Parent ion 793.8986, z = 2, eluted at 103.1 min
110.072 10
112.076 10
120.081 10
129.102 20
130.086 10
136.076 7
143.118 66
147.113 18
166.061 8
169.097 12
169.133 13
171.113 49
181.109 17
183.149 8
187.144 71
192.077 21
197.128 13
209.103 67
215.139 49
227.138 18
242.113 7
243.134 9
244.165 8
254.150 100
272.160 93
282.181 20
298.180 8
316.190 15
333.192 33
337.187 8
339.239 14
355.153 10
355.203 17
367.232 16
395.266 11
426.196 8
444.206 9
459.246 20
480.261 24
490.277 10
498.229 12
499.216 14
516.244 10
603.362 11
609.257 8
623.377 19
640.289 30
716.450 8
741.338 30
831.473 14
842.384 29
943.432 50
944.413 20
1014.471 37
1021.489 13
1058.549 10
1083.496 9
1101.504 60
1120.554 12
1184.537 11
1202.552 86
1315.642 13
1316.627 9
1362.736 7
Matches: {"GITITSATTTC(cam)FWK": "99%"}
Elemental formula: C71H111N17O22S
Theoretical neutral mass: 1585.7810 Da
Precursor mass error: +1.0 ppm
Cleavages seen: 12 of 13
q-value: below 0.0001
Source protein: Elongation factor G (fusA, A0AAI8MNR2)
Protein positions: 60-73
Order not fixed by the main ion series: G1-I2
Matched peaks: 254.150 (b3-H2O), 272.160 (b3), 1202.552 (y10), 187.144 (int IT-CO), 143.118 (a2), 1101.504 (y9), 943.432 (y7), 171.113 (b2), 215.139 (int IT), 1014.471 (y8), 333.192 (y2), 640.289 (y4), 741.338 (y5), 842.384 (y6), 480.261 (y3), 129.102 (y1-H2O), 147.113 (y1), 367.232 (b4-H2O), 197.128 (int IT-H2O), 1315.642 (y11), 1184.537 (y10-H2O), 130.086 (y1-NH3), 120.081 (Imm-F), 1083.496 (y9-H2O), 244.165 (a3)

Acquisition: The specimen is from Helicobacter cinaedi CCUG 18818 = ATCC BAA-847. The sample: strain: ATCC BAA-847. Protease for the digest: trypsin. These spectra were measured on Q Exactive HF.